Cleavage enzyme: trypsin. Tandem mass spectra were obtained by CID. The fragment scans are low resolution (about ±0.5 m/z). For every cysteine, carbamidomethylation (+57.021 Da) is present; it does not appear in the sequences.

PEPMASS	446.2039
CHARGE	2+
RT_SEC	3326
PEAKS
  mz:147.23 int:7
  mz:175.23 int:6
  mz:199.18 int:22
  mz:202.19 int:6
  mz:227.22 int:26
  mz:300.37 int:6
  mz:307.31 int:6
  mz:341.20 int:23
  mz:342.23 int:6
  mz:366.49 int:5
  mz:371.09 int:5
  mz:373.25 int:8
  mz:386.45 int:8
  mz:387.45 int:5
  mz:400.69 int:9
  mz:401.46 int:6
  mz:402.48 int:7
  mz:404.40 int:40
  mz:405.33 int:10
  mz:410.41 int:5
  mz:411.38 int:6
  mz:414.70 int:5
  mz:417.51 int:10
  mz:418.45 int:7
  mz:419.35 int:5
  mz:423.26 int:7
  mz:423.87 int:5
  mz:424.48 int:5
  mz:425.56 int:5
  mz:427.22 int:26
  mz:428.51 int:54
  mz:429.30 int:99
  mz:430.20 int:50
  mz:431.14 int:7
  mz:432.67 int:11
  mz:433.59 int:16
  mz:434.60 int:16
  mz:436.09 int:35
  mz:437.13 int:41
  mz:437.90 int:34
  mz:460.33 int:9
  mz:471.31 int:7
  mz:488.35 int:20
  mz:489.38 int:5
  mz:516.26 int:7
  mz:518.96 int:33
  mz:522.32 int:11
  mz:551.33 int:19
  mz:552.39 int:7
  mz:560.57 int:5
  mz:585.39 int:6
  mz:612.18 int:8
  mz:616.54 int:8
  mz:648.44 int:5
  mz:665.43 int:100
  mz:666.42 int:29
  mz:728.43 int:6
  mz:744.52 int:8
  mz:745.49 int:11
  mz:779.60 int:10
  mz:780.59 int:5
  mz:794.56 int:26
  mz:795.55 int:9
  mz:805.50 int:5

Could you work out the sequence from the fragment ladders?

Precursor neutral mass is 890.393 Da (m/z 446.2039, charge state 2+).

The y ladder begins at 19.018 (water plus a proton) and is read from the C-terminus:
y1 147.23: +128.21 = K/Q
y2 307.31: +160.08 = C(+57.02)
y3 404.40: +97.09 = P
y4 551.33: +146.93 = F
y5 665.43: +114.10 = N
y6 794.56: +129.13 = E
What is left from the last y ion to MH+: 96.84 = P

The b ions, taken from the N-terminus, build up from a proton (1.007):
b2 227.22: +226.21 = a mass that would fit E + P, or L/I + L/I
b3 341.20: +113.98 = N
b4 488.35: +147.15 = F
b5 585.39: +97.04 = P
b6 745.49: +160.10 = C(+57.02)
The last b ion falls 127.90 short of MH+ minus water, which corresponds to K/Q

Record: peptide PENFPCK, matched; mass 890.396 Da, calculated. Telling K from Q takes more than these masses.

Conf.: almost certain
Identified fragments:
| m/z | ion |
|---|---|
| 147.23 | y1 |
| 307.31 | y2 |
| 404.40 | y3 |
| 551.33 | y4 |
| 665.43 | y5 |
| 794.56 | y6 |
| 227.22 | b2 |
| 341.20 | b3 |
| 488.35 | b4 |
| 585.39 | b5 |
| 745.49 | b6 |
| 648.44 | y5-NH3 |
| 471.31 | b4-NH3 |
| 728.43 | b6-NH3 |
| 199.18 | a2 |
| 460.33 | a4 |
| 437.13 | p-H2O++ |
| 405.33 | y3 M+1 |
| 489.38 | b4 M+1 |
| 552.39 | y4 M+1 |
| 666.42 | y5 M+1 |
| 795.55 | y6 M+1 |